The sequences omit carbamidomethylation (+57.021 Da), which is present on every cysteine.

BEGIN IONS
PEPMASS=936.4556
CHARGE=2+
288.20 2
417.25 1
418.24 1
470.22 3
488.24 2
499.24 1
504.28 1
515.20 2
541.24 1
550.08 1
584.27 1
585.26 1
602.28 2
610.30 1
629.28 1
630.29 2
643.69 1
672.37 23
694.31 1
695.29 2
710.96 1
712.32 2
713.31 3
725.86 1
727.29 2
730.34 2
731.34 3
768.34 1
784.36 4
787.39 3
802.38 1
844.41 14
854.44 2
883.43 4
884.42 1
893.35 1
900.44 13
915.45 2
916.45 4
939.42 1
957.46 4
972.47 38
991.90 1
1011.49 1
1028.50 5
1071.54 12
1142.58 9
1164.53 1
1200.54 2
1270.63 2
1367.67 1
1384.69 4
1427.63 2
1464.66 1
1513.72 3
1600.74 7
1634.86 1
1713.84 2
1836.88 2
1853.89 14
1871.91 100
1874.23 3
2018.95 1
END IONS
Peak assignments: 1871.91 prec, 972.47 y10, 672.37 y6, 844.41 y8, 900.44 b9, 1071.54 y11, 1142.58 y12, 1028.50 b11, 1384.69 y14, 957.46 b10, 787.39 y7, 1513.72 y15, 470.22 b5-H2O, 713.31 b7-NH3, 1200.54 b13, 602.28 b6, 730.34 b7, 1270.63 y13, 1713.84 y17, 288.20 y2, 712.32 b7-H2O, 915.45 y9, 584.27 b6-H2O, 504.28 y4, 417.25 y3
Call: GTISENQAVGAGDPASELR (0.99)
Modified residues: none; Formula: C76H126N24O31; Monoisotopic mass: 1870.9021 Da; Intensity explained: 75%; Protein: dCTP pyrophosphatase 1 (Dctpp1, Q9QY93); Location: 147-165; Measured neutral mass: 1870.897 Da

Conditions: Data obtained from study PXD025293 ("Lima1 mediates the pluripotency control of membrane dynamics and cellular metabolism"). Taxon: Mus musculus. The sample: treatment: proximity-dependent biotinylation of Lima1 interactors; extract: anti-biotin antibody enrichment of biotinylated peptides. The peptides result from digestion with trypsin. Measurements were performed with timsTOF Pro as the instrument. Fragment peaks have been charge-reduced to 1+ wherever their charge could be determined.